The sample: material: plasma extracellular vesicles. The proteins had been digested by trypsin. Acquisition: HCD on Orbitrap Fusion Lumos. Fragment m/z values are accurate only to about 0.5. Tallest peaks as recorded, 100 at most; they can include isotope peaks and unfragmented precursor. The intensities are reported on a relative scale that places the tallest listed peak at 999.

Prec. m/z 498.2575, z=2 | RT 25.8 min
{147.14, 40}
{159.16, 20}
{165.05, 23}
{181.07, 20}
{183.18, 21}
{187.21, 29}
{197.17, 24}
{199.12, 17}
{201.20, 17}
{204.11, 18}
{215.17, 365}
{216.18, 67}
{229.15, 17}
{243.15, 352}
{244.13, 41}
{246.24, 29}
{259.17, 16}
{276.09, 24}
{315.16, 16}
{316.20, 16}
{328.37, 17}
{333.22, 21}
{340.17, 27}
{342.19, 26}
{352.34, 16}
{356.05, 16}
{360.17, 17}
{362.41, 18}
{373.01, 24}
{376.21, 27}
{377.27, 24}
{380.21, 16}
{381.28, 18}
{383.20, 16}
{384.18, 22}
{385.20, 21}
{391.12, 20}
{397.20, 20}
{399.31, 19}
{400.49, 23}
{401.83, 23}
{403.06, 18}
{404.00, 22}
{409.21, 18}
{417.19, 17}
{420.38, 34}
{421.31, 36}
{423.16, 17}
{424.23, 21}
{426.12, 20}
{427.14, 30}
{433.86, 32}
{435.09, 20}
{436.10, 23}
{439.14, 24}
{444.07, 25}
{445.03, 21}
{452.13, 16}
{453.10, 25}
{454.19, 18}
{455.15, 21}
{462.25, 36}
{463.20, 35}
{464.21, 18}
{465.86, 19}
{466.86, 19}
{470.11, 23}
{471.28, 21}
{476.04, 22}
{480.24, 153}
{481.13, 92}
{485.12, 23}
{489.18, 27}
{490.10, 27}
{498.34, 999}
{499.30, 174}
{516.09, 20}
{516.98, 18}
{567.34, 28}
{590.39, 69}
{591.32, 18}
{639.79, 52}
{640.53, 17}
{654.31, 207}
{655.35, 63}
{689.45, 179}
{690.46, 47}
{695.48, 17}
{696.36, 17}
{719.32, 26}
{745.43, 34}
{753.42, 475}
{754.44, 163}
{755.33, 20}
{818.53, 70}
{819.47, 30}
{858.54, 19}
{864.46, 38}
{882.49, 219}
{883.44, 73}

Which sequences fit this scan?
IEVSM[+15.9949]SSVK (firm, 98%)

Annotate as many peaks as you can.
147.14 = y1, 246.24 = y2, 333.22 = y3, 567.34 = y5, 654.31 = y6, 753.42 = y7, 882.49 = y8, 243.15 = b2, 342.19 = b3, 229.15 = y2-NH3, 316.20 = y3-NH3, 864.46 = y8-H2O, 215.17 = a2, 655.35 = y6 isotope, 754.44 = y7 isotope, 883.44 = y8 isotope